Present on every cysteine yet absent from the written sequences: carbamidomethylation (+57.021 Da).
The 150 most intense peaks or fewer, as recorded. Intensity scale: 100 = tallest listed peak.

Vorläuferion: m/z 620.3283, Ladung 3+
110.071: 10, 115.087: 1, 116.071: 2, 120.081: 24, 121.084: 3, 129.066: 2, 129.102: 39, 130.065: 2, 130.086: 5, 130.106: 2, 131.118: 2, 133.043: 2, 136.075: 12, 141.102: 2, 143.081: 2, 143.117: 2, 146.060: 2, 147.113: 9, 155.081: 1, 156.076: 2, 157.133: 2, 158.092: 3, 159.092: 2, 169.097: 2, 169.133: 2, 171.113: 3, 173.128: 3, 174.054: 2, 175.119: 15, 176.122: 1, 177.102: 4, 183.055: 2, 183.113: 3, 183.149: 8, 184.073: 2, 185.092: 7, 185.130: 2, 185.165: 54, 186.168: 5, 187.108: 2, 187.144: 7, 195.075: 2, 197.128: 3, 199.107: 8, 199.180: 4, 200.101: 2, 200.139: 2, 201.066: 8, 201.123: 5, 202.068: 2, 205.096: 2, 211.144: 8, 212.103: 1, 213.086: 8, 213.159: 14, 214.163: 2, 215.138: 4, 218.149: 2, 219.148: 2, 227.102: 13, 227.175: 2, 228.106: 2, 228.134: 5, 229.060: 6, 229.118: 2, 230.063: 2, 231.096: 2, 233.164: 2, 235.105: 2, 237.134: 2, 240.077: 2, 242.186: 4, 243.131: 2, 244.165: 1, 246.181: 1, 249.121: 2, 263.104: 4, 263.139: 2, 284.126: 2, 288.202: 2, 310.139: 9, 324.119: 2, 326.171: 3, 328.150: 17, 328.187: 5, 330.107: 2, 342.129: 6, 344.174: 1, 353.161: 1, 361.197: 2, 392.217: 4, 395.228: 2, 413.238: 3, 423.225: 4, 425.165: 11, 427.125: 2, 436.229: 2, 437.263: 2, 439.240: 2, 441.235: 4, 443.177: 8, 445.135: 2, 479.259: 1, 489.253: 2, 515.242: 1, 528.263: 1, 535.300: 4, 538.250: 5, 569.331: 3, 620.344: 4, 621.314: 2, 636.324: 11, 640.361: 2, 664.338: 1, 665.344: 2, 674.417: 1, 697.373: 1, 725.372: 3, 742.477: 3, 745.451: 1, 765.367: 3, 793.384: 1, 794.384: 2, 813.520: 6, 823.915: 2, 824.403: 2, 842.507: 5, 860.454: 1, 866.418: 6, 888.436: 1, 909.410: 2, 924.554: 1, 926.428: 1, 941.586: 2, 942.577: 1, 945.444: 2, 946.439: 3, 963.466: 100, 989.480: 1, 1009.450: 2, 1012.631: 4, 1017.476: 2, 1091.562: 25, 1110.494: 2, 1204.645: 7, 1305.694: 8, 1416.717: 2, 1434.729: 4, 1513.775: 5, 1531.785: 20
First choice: LVDPETLKPTEFQWR - very high
Formula: C86H131N21O25; Monoisotopic mass: 1857.9625 Da; Share of listed intensity explained: 58%; Bond coverage: 13 of 14; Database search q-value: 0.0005; Measured neutral mass: 1857.963 Da; Order taken from the database: L1-V2
Peak labels:
  120.081 Imm-F
  121.084 Imm-F iso1
  158.092 y1-NH3
  159.092 Imm-W
  171.113 internal PT-CO
  175.119 y1
  176.122 y1 iso1
  185.092 internal DP-CO
  185.165 a2
  186.168 a2 iso1
  187.144 internal TL-CO
  197.128 internal TL-H2O
  199.107 internal PT
  213.086 internal DP
  213.159 b2
  214.163 b2 iso1
  215.138 internal TL
  227.102 internal PE
  228.106 internal PE iso1
  231.096 internal ET
  242.186 internal LK
  310.139 internal PET-H2O
  324.119 internal DPE-H2O
  328.150 internal PET
  328.187 b3
  342.129 internal DPE
  344.174 y2-NH3
  361.197 y2
  441.235 internal PETL
  443.177 internal DPET
  489.253 y3
  569.331 internal PETLK
  636.324 y4
  765.367 y5
  823.915 y13^2+
  866.418 y6
  946.439 y7-NH3
  963.466 y7
  1091.562 y8
  1204.645 y9
  1305.694 y10
  1416.717 y11-H2O
  1434.729 y11
  1513.775 y12-H2O
  1531.785 y12

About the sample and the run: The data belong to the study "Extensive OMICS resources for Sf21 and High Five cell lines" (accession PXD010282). Species listed for the study: Spodoptera frugiperda and Trichoplusia ni. Recorded for this sample: strain: Sf21; material: cells; extract: tryptic peptides, high pH reversed-phase prefractionated; method: MaxQuant Andromeda peak list, HCD FTMS. Digest: trypsin. Peaks come from MaxQuant's processed lists, in which most multiply charged fragments are given as 1+.